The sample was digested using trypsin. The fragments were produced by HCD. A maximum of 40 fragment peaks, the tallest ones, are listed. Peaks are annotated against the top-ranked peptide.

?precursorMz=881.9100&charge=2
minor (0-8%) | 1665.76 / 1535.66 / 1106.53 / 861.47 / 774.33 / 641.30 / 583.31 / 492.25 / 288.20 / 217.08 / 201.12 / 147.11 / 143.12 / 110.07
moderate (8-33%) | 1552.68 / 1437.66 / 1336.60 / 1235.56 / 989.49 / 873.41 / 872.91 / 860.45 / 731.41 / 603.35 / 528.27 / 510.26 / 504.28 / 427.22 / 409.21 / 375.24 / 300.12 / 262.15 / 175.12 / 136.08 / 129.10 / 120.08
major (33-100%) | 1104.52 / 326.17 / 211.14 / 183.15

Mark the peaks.
y1 = 175.12; y2 = 262.15; y3 = 375.24; y4 = 504.28; y5 = 603.35; y6 = 731.41; y7 = 860.45; y8 = 989.49; y9 = 1104.52; y10 = 1235.56; y11 = 1336.60; y12 = 1437.66; y13 = 1552.68; y14 = 1665.76; b2 = 211.14; b3 = 326.17; b4 = 427.22; b5 = 528.27; b7 = 774.33; y13-NH3 = 1535.66; b4-H2O = 409.21; b5-H2O = 510.26; b6-H2O = 641.30; a2 = 183.15; precursor-H2O++ = 872.91; precursor-NH3++ = 873.41; int LS = 201.12; int DT = 217.08

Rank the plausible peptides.
PIDTTMDEEQVELSR
ID confidence: 99%

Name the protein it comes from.
Calcineurin B homologous protein 3 (TESC, Q96BS2), residues 97 to 111.